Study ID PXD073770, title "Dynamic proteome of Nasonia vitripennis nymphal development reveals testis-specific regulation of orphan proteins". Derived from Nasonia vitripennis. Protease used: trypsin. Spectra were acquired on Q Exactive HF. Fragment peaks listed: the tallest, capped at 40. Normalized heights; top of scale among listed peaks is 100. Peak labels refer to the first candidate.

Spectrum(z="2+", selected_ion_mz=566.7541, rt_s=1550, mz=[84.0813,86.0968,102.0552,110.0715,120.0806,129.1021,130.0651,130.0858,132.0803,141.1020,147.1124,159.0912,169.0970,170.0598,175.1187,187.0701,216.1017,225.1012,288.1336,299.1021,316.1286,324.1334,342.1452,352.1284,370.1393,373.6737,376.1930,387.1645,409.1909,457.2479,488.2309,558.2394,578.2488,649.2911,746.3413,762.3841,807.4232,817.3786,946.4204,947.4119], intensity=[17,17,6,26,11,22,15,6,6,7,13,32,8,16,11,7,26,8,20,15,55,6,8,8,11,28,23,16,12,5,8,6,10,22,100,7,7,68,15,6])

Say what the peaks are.
* 175.12 = y1 +R
* 376.19 = y4 +GGS
* 578.25 = y6 +SD
* 649.29 = y7 +A
* 746.34 = y8 +P
* 373.67 = y8++
* 817.38 = y9 +A
* 409.19 = y9++
* 946.42 = y10 +E
* 316.13 = b2 +WE
* 387.16 = b3 +A
* 288.13 = a2
* 558.24 = precursor-NH3++
* 141.10 = AP-CO internal
* 169.10 = AP internal
* 102.06 = Imm-E
* 159.09 = Imm-W

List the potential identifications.
1) WEAPASDGGSR [99%]